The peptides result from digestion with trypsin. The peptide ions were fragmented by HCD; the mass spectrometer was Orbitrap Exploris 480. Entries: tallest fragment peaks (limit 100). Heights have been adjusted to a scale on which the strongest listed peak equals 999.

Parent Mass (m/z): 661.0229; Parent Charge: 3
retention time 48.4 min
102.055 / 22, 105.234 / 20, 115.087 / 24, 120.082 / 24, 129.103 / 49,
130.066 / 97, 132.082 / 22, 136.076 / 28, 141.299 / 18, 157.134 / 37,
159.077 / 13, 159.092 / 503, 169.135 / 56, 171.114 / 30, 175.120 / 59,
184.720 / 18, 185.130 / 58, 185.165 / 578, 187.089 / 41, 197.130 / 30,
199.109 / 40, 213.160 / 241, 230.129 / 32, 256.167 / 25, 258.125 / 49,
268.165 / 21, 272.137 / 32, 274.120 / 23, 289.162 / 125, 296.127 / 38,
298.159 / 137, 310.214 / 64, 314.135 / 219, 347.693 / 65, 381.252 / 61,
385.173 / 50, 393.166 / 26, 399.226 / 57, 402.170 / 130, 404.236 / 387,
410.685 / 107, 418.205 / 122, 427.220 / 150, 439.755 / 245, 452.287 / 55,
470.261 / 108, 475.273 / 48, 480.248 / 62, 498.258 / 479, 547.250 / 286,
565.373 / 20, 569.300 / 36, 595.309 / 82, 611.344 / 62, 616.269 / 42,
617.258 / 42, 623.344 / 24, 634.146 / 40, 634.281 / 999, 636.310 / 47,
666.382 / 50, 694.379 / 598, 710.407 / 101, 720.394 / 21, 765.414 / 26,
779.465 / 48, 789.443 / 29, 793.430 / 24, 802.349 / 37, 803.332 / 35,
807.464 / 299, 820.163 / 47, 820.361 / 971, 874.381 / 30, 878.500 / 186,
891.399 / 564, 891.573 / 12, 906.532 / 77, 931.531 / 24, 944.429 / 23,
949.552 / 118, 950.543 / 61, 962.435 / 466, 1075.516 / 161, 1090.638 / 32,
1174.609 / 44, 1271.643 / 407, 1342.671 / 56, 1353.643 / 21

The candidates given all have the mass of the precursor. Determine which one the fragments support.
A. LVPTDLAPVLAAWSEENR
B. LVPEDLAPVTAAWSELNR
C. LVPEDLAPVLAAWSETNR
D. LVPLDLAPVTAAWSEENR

Choice A, LVPTDLAPVLAAWSEENR. Number of matched b and y ions: 17 for A, 4 for B, 4 for C and 12 for D.

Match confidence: 99%
Ion assignments: y5 at 634.281; y6 at 820.361; a2 at 185.165; y7 at 891.399; imm(W) at 159.092; internal PTDLA at 498.258; y8 at 962.435; y11 at 1271.643; b8 at 807.464; y4 at 547.250; b2 at 213.160; internal PTD at 314.135; y9 at 1075.516; internal PTDL at 427.220; y6-NH3++ at 402.170; y2 at 289.162; y3 at 418.205; y6++ at 410.685; b7 at 710.407; internal PTDLAP at 595.309; b9 at 906.532; b3 at 310.214; internal LAPV at 381.252; y1 at 175.120; internal LA at 185.130; y12 at 1342.671; internal VP-CO at 169.135; internal PVLAA at 452.287; internal AW at 258.125; a8 at 779.465; y5-H2O at 616.269; y5-NH3 at 617.258; internal PT at 199.109; internal PTD-H2O at 296.127; internal LA-CO at 157.134; y6-H2O at 802.349; y6-NH3 at 803.332; internal AW-CO at 230.129; y2-NH3 at 272.137; internal PT-CO at 171.114; internal VP at 197.130; internal LAA at 256.167; y8-H2O at 944.429; internal WS at 274.120; imm(E) at 102.055; internal APV at 268.165